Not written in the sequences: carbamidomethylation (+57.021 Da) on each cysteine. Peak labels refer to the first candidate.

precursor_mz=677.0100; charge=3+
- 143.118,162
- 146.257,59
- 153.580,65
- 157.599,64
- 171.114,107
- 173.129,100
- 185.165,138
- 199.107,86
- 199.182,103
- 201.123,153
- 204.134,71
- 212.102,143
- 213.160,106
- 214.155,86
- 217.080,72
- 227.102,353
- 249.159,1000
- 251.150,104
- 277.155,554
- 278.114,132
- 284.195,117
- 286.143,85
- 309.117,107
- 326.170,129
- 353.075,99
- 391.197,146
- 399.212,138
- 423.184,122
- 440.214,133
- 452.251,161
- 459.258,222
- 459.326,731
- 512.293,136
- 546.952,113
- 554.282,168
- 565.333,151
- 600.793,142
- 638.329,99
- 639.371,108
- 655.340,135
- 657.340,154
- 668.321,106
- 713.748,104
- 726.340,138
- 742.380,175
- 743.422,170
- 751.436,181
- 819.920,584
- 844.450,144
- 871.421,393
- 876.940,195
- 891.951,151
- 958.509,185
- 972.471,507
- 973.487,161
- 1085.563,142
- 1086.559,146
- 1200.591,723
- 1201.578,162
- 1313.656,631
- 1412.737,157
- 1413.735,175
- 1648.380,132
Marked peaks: {"399.212": "y3", "512.293": "y4", "742.380": "y6", "871.421": "y7", "972.471": "y8", "1085.563": "y9", "1200.591": "y10", "600.793": "y10^2+", "1313.656": "y11", "657.340": "y11^2+", "1412.737": "y12", "819.920": "y14^2+", "546.952": "y14^3+", "876.940": "y15^2+", "277.155": "b2", "391.197": "b3", "249.159": "a2", "185.165": "internal VL-CO", "199.107": "internal PE-CO", "212.102": "internal NP", "213.160": "internal VL", "227.102": "internal PE", "251.150": "internal LH", "278.114": "internal YN", "326.170": "internal PEV", "440.214": "internal NPEV", "554.282": "internal PEVLD", "1086.559": "y9 13C", "1413.735": "y12 13C"}
Hits: {"IYNPEVLDITEETLHSR": 0.99}
Modified residues: none | Calculated mass: 2028.0164 Da | Residues whose order the peaks leave open: I1-Y2, P4-E5, E12-T13, H15-R17

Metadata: Organism(s): Homo sapiens. Conditions of this sample: strain: U2OS; material: whole cell lysate; method: SILAC (light vs heavy arginine), Q Exactive Top10 DDA. The experiment used HCD for fragmentation.